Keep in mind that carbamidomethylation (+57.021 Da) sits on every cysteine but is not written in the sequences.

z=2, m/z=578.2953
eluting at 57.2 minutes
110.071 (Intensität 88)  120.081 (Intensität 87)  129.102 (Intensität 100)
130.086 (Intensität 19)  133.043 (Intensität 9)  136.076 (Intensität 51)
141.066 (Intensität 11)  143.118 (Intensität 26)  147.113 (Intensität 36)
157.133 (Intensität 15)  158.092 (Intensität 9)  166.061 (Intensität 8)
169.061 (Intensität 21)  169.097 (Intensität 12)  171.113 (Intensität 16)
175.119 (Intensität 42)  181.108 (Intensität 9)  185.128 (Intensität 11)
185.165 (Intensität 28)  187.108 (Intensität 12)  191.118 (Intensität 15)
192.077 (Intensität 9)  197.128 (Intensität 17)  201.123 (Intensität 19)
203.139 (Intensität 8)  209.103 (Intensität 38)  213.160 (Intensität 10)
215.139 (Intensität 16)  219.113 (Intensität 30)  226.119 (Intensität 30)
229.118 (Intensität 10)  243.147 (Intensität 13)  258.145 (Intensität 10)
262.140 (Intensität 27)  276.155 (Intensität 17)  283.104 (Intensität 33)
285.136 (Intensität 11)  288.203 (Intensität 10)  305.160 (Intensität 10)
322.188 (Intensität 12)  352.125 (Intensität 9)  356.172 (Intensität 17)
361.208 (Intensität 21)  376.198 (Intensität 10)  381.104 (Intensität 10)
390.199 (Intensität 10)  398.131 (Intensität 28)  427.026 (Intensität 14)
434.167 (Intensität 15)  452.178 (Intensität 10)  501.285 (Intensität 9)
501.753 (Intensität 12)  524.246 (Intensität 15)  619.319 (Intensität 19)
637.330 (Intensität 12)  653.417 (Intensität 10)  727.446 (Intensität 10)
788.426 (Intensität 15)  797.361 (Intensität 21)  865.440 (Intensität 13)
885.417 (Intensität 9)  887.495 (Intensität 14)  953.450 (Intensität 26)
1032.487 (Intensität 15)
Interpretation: ADVHTICVGLA - 70%
Neutral mass: 1154.576 Da
Peaks accounted for: imm(H) 110.071, imm(C(cam)) 133.043, b2-H2O 169.061, y2-H2O 185.128, y2 203.139, a3 258.145, b5 524.246, b6-H2O 619.319, b6 637.330, b7 797.361, b9 953.450

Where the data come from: Cleavage enzyme: trypsin. Run on Orbitrap Exploris 480, fragmented with HCD.